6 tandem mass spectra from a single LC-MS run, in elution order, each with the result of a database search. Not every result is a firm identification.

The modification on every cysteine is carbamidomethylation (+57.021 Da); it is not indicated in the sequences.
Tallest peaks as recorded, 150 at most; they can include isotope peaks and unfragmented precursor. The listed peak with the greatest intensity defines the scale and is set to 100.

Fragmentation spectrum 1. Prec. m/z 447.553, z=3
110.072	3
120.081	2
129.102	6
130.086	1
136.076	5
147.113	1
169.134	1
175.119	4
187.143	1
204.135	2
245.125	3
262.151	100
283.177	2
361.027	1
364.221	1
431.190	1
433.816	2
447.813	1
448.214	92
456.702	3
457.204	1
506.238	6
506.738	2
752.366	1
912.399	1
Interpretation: GGTIVCNGYKDR at M+1 (0.90)
Peak assignments:
y8(2+): 506.238
immonium Y: 136.076
y1: 175.119
y7(2+): 456.702
y8(2+) 13C: 506.738
y6: 752.366
y7(2+) 13C: 457.204
y7: 912.399

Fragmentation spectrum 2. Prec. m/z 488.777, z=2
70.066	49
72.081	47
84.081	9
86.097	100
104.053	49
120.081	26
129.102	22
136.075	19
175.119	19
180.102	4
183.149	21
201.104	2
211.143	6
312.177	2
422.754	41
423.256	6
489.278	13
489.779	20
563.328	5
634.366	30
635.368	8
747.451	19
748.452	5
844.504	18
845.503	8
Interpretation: MPLAQFIR at M+1 (0.99)
Peak assignments:
immonium L/I: 86.097
immonium P: 70.066
immonium M: 104.053
y7(2+): 422.754
y5: 634.366
immonium F: 120.081
internal PL-28: 183.149
y6: 747.451
y1: 175.119
y7: 844.504
y5 13C: 635.368
y7 13C: 845.503
internal PL: 211.143
y7(2+) 13C: 423.256
y4: 563.328
y6 13C: 748.452
a2: 201.104

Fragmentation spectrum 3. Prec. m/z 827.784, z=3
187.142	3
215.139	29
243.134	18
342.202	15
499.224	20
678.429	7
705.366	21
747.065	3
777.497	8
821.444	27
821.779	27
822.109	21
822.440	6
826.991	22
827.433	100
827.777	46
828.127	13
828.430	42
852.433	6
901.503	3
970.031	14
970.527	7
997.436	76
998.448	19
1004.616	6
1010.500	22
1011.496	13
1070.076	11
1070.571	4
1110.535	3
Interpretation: EIVAEHGFELVDHNLVLYVRK at M+1 (0.90)
Peak assignments:
a2: 215.139
prec-18(3+) 13C: 821.779
prec-18(3+): 821.444
prec-18(3+) 13C2: 822.109
b2: 243.134
b3: 342.202
y16(2+): 970.031
y18(2+): 1070.076
y6: 777.497
y5: 678.429
y16(2+) 13C: 970.527
y8: 1004.616
prec-18(3+) 13C3: 822.440
y18(2+) 13C: 1070.571
y15(2+): 901.503

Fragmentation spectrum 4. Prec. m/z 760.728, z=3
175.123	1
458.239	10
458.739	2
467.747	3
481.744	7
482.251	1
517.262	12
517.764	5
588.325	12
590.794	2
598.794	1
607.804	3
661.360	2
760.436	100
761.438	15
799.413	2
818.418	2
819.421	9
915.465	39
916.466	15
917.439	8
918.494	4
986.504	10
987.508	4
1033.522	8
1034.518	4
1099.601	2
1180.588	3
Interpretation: HHTLVPGGYAFLAPGAEWSLR at M+1 (0.90)
Peak assignments:
y8: 915.465
y8 13C: 916.466
b10(2+): 517.262
b5: 588.325
y9: 986.504
y8(2+): 458.239
y7 13C: 819.421
b10: 1033.522
b9(2+): 481.744
b10(2+) 13C: 517.764
y9 13C: 987.508
b10 13C: 1034.518
b11: 1180.588
b11(2+): 590.794
y10: 1099.601
y8(2+) 13C: 458.739
y7: 818.418
b8: 799.413

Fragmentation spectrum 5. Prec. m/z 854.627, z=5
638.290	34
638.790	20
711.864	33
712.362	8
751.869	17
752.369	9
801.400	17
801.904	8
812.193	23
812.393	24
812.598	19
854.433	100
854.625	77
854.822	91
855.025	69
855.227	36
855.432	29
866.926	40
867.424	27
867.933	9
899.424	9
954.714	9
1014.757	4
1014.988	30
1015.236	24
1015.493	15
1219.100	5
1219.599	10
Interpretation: VINQDEQLFGKVDHLLETGANDVMVVKPCAGSLDDRER at M+1 (0.50)
Peak assignments:
y15(2+): 866.926
y11(2+): 638.290
y15(2+) 13C: 867.424
y11(2+) 13C: 638.790
y13(2+): 751.869
y14(2+): 801.400
b22(2+) 13C: 1219.599
y15(2+) 13C2: 867.933
y13(2+) 13C: 752.369
y14(2+) 13C: 801.904
b22(2+): 1219.100

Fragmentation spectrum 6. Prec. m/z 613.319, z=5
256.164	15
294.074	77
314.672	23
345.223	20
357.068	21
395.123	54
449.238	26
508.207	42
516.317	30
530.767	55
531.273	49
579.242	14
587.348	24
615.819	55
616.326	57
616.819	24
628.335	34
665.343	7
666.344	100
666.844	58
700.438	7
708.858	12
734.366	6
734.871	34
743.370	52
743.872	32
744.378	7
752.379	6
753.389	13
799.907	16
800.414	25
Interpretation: IISHEEIEHQISSILTGLYSLGGHRDR at M+2 (0.55); else IITHEEIEHQVSSILTGLYSLGGHRDR at M+2 (0.25); else IISHEEIEHQ(+0.98)ISSILTGLYSLGGHRDR at M+1 (0.05)
Peak assignments (first sequence):
y12(2+): 666.344
y12(2+) 13C: 666.844
y11(2+) 13C: 616.326
y11(2+): 615.819
y9(2+): 530.767
b13-18(2+): 743.370
y9(2+) 13C: 531.273
b13-18(2+) 13C: 743.872
y8(2+): 449.238
b14-18(2+) 13C: 800.414
b14-18(2+): 799.907
b12(2+): 708.858
b11(2+): 665.343
b13-18(2+) 13C2: 744.378
b13(2+): 752.379

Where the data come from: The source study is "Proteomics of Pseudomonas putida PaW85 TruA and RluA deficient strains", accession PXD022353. Sample origin: Pseudomonas putida KT2440. The sample: strain: PaW85 (KT2440 isogenic); material: whole cells; genotype: truA deletion; medium: M9 glucose + casamino acids; time: mid-log phase. The protease here was trypsin. What were the spectra measured on? LTQ Orbitrap XL.